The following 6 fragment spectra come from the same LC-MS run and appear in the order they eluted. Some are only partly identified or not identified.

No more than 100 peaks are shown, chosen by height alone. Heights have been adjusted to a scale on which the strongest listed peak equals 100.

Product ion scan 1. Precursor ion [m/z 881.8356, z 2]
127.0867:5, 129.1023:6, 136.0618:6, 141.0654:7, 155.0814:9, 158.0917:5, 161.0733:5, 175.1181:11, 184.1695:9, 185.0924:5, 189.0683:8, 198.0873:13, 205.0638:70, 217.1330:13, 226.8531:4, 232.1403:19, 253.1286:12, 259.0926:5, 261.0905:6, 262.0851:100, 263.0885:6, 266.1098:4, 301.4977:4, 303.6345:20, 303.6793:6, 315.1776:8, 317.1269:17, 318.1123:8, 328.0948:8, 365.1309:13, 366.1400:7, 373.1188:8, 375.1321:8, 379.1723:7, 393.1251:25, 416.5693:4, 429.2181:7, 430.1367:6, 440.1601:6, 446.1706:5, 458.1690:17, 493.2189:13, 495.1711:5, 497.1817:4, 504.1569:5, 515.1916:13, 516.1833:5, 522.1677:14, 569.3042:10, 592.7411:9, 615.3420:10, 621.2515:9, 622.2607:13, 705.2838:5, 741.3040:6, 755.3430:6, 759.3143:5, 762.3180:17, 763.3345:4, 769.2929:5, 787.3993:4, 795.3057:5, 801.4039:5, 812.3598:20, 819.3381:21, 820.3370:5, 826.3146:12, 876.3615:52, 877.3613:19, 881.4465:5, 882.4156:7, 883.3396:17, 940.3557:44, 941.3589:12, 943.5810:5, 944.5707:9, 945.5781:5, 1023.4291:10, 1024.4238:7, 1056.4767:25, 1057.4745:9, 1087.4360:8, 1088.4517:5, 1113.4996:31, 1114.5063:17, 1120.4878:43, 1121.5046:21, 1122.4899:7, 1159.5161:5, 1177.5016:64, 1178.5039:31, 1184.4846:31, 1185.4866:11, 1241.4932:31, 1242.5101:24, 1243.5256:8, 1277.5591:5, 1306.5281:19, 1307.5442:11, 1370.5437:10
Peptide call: M(ox)GGMEGPFGGGM(diox)ENMGR
ID confidence: 50%
Also possible: M(ox)GGMEGPFGGGMENM(diox)GR 40%
These differ only in where the modification sits.
Annotation (best match): y1 at 175.1181 | y2 at 232.1403 | y6 at 769.2929 | y7 at 826.3146 | y9 at 940.3557 | y10 at 1087.4360 | y11 at 1184.4846 | y11(2+) at 592.7411 | y12 at 1241.4932 | y12(2+) at 621.2515 | y13 at 1370.5437 | b2 at 205.0638 | b3 at 262.0851 | b4 at 393.1251 | b5 at 522.1677 | y1-NH3 at 158.0917 | b2-CH4SO at 141.0654 | b3-CH4SO at 198.0873 | b5-CH4SO at 458.1690 | b5-H2O at 504.1569 | b6-CH4SO at 515.1916 | b8-CH4SO at 759.3143 | a4 at 365.1309 | int. GME at 318.1123 | int. ENM at 375.1321 | b3 iso1 at 263.0885 | y9 iso1 at 941.3589 | y11 iso1 at 1185.4866

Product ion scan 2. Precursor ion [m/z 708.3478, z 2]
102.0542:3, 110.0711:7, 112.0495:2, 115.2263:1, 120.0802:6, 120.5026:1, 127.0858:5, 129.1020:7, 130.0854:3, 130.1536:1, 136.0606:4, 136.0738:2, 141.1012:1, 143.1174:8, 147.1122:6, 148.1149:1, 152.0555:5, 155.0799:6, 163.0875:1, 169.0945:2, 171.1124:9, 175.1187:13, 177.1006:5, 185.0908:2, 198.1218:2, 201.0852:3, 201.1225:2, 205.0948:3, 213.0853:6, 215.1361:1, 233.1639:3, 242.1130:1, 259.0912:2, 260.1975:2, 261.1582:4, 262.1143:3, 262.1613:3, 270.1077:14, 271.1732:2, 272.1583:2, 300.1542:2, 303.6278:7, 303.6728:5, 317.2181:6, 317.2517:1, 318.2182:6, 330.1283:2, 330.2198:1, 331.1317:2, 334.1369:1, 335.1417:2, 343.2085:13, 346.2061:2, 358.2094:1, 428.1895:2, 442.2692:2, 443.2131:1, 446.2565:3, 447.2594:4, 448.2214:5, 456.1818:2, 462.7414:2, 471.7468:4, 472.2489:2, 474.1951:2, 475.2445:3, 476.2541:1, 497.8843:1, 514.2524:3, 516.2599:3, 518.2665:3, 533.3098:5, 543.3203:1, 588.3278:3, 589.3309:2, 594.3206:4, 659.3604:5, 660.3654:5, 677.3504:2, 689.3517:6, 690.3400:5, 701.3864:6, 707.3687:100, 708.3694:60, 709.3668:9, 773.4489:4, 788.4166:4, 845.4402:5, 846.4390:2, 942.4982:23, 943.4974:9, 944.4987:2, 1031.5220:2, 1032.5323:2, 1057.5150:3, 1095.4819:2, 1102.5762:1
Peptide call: GFGPDPGSGTTVPAR
ID confidence: 99%
Calculated mass: 1414.6841 Da | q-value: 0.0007
Annotation: y1 at 175.1187 | y3 at 343.2085 | y4 at 442.2692 | y5 at 543.3203 | y7 at 701.3864 | y8 at 788.4166 | y9 at 845.4402 | y10 at 942.4982 | y10(2+) at 471.7468 | y11 at 1057.5150 | b2 at 205.0948 | b3 at 262.1143 | b5 at 474.1951 | y10-H2O(2+) at 462.7414 | b5-H2O at 456.1818 | a2 at 177.1006 | int. PGS at 242.1130 | int. GPD at 270.1077 | Imm-F at 120.0802 | y10(2+) iso1 at 472.2489 | y9 iso1 at 846.4390 | y10 iso1 at 943.4974 | y10 iso2 at 944.4987

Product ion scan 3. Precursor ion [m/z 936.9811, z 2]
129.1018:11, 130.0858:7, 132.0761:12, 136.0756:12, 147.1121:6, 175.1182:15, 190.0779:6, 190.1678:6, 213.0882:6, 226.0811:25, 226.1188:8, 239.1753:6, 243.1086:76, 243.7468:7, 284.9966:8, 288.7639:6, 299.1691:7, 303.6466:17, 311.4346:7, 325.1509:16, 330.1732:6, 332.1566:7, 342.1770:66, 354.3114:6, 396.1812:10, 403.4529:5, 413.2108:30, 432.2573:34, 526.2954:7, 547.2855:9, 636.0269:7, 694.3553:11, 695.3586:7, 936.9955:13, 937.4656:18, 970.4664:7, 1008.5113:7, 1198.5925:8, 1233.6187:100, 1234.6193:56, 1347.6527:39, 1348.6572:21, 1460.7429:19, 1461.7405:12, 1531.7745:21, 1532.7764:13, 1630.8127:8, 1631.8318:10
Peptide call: NQVALNPQNTVFDAK(cm)R
ID confidence: 75%
Annotation: y1 at 175.1182 | y3 at 432.2573 | y4 at 547.2855 | y5 at 694.3553 | y8 at 1008.5113 | y10 at 1233.6187 | y11 at 1347.6527 | y12 at 1460.7429 | y13 at 1531.7745 | b2 at 243.1086 | b3 at 342.1770 | b4 at 413.2108 | b5 at 526.2954 | b2-NH3 at 226.0811 | b3-NH3 at 325.1509 | b4-NH3 at 396.1812 | int. PQ at 226.1188 | int. QVA at 299.1691 | y5 iso1 at 695.3586 | y10 iso1 at 1234.6193 | y11 iso1 at 1348.6572 | y12 iso1 at 1461.7405 | y13 iso1 at 1532.7764

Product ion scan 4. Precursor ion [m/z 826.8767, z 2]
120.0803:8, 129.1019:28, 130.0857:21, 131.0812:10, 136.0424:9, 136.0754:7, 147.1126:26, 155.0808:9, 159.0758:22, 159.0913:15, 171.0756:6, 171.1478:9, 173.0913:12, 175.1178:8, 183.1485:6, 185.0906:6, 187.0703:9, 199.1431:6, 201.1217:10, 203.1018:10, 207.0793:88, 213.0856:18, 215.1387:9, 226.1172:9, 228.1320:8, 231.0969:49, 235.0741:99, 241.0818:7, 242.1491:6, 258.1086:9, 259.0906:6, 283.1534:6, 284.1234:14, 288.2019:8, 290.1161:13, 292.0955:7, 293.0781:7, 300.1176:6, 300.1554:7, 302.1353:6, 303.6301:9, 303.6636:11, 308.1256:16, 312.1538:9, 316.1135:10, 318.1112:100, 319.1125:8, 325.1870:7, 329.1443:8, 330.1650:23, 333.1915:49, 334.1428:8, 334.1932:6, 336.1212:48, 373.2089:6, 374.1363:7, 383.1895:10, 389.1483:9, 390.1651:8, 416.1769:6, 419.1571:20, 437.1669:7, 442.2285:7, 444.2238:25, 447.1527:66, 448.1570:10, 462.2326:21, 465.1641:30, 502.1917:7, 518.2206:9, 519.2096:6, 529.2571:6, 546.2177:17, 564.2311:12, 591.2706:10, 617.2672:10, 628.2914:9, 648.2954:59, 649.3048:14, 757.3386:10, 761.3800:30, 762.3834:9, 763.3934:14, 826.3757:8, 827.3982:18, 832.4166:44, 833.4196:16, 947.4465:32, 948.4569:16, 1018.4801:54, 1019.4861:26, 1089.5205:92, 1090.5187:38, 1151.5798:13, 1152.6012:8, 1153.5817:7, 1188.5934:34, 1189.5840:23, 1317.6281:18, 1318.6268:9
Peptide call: M(diox)ATEVAADALGEEWK
ID confidence: 90%
Calculated mass: 1651.7400 Da | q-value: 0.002
Annotation: y1 at 147.1126 | y2 at 333.1915 | y3 at 462.2326 | y4 at 591.2706 | y5 at 648.2954 | y6 at 761.3800 | y7 at 832.4166 | y8 at 947.4465 | y9 at 1018.4801 | y10 at 1089.5205 | y11 at 1188.5934 | y12 at 1317.6281 | b2 at 235.0741 | b3 at 336.1212 | b4 at 465.1641 | b5 at 564.2311 | y1-H2O at 129.1019 | y1-NH3 at 130.0857 | y3-H2O at 444.2238 | b3-H2O at 318.1112 | b4-H2O at 447.1527 | b5-H2O at 546.2177 | a1 at 136.0424 | a2 at 207.0793 | a3 at 308.1256 | a4 at 437.1669 | int. AT-H2O at 155.0808 | int. AD-CO at 159.0758 | int. AT at 173.0913 | int. AD at 187.0703 | int. TE-CO at 203.1018 | int. TE-H2O at 213.0856 | int. TE at 231.0969 | int. EE-H2O at 241.0818 | int. VAA at 242.1491 | int. AAD at 258.1086 | int. EE at 259.0906 | int. ATE-H2O at 284.1234 | int. EVA at 300.1554 | int. ATE at 302.1353 | int. TEV-H2O at 312.1538 | int. GEE at 316.1135 | int. AADA at 329.1443 | int. TEV at 330.1650 | int. GEEW at 502.1917 | Imm-W at 159.0913 | b3-H2O iso1 at 319.1125 | y2 iso1 at 334.1932 | b4-H2O iso1 at 448.1570 | y5 iso1 at 649.3048 | y6 iso1 at 762.3834 | y7 iso1 at 833.4196 | y8 iso1 at 948.4569 | y9 iso1 at 1019.4861 | y10 iso1 at 1090.5187 | y12 iso1 at 1318.6268

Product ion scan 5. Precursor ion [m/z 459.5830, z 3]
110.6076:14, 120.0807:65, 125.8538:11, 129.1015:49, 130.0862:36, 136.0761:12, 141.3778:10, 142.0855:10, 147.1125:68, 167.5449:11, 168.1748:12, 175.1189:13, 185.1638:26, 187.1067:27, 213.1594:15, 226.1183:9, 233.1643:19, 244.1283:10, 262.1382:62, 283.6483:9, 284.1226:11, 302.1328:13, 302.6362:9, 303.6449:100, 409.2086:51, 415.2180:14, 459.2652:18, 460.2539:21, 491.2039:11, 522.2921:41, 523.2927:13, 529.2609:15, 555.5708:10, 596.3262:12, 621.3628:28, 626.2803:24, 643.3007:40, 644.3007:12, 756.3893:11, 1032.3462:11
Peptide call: DK(cm)LNNLVLFDK
ID confidence: 75%
Annotation: y1 at 147.1125 | y2 at 262.1382 | y3 at 409.2086 | y4 at 522.2921 | y5 at 621.3628 | b2 at 302.1328 | b3 at 415.2180 | b4 at 529.2609 | b5 at 643.3007 | b6 at 756.3893 | y1-H2O at 129.1015 | y1-NH3 at 130.0862 | y2-H2O at 244.1283 | b2-H2O at 284.1226 | b5-NH3 at 626.2803 | int. LV-CO at 185.1638 | int. LV at 213.1594 | Imm-F at 120.0807 | y4 iso1 at 523.2927 | b5 iso1 at 644.3007

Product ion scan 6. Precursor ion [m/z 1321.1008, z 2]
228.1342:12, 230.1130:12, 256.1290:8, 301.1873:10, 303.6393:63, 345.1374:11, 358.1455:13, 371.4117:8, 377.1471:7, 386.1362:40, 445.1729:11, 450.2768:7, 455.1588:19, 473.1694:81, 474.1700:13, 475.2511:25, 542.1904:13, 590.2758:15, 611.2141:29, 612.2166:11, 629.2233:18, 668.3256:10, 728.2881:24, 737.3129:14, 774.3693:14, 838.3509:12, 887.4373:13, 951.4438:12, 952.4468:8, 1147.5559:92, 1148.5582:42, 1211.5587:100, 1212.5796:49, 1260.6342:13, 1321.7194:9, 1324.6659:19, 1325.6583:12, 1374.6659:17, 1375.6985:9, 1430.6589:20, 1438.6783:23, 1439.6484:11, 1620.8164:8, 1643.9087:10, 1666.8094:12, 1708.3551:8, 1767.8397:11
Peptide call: C(pyrocam)ELSSSVQTDINLPYLTM(ox)DSSGPK
ID confidence: 70%
Annotation: y3 at 301.1873 | y5 at 475.2511 | y6 at 590.2758 | y7 at 737.3129 | y8 at 838.3509 | y9 at 951.4438 | y11 at 1211.5587 | y13 at 1438.6783 | y15 at 1666.8094 | y16 at 1767.8397 | b3 at 386.1362 | b4 at 473.1694 | b13 at 1430.6589 | y11-CH4SO at 1147.5559 | b4-H2O at 455.1588 | b5-H2O at 542.1904 | b6-H2O at 629.2233 | b7-H2O at 728.2881 | a3 at 358.1455 | a4 at 445.1729 | int. VQ at 228.1342 | int. QT at 230.1130 | int. QTD at 345.1374 | b4 iso1 at 474.1700 | y9 iso1 at 952.4468 | y11-CH4SO iso1 at 1148.5582

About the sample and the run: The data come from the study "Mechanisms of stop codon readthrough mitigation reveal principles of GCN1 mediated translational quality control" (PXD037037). The study covers Caenorhabditis elegans and Homo sapiens. Enzyme used for proteolysis: trypsin. For these measurements the instrument was Q Exactive HF and fragmentation was done by HCD.